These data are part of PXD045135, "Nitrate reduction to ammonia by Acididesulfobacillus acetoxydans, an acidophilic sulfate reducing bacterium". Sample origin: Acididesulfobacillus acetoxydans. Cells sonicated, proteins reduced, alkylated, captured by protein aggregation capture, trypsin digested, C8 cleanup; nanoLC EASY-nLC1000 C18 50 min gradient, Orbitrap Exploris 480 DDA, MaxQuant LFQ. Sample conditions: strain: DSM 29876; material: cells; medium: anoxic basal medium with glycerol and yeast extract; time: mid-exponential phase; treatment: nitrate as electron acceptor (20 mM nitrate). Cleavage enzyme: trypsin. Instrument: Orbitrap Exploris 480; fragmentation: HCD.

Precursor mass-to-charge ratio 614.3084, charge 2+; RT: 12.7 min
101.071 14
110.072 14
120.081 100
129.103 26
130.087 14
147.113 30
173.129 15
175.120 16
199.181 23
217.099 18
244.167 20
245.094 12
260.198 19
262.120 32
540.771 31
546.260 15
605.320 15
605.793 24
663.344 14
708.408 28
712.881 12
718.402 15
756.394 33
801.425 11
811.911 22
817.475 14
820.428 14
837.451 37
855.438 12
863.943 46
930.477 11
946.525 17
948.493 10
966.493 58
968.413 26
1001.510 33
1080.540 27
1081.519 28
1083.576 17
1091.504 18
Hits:
#1 FNEEYRELK | almost certain
PTMs: none | Elemental formula: C55H82N14O18 | Precursor error: +7.4 ppm | Share of listed intensity explained: 51% | Cleavages seen: 6 of 8 | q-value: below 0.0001 | From protein: Uncharacterized protein (DEACI_2983, A0A8S0W938) | Protein positions: 163-171 | Neutral mass: 1226.602 Da
Peak labels: immonium F 120.081, y1-H2O 129.103, y1-NH3 130.087, y1 147.113, b2-NH3 245.094, y2 260.198, b2 262.120, y8++ 540.771, precursor-NH3++ 605.793, y5 708.408, y6-NH3 820.428, y6 837.451, y7 966.493, b7 968.413, y8 1080.540
Further peaks fit a co-eluting peptide: ISQSVNQHEVLNMGKR (3+), giving y1 175.120, y5 605.320, y6 718.402, y7 817.475, y8 946.525, y9 1083.576